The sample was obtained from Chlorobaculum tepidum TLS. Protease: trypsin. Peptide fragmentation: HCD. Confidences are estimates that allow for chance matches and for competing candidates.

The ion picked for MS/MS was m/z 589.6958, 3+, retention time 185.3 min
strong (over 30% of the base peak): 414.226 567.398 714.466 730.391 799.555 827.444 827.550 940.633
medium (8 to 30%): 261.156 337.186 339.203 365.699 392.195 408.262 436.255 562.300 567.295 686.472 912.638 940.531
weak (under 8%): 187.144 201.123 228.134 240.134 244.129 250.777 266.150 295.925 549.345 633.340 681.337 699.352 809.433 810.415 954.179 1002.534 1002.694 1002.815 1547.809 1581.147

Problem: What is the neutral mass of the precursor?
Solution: That works out to 1766.066 Da: (m/z − 1.00728) × 3.

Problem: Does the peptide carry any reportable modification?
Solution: Negative.

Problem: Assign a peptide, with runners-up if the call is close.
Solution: RLILAFILPPAAVMNK, probability 99%

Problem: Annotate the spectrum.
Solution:
240.134: int PAA
244.129: y2-NH3
261.156: y2
266.150: int PPA
337.186: int PPAA
339.203: int PAAV
365.699: y7++
392.195: y3
414.226: y8++
436.255: int PPAAV
562.300: y5
567.295: int PPAAVM
567.398: b5
633.340: y6
686.472: a6
714.466: b6
730.391: y7
799.555: a7
810.415: y8-NH3
827.444: y8
827.550: b7
912.638: a8
940.531: y9
940.633: b8

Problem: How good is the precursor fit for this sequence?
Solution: Calculated m/z: 589.6953; error: +0.8 ppm.

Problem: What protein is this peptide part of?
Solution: Ric1 protein (CT0081, Q8KG87), residues 5 to 20.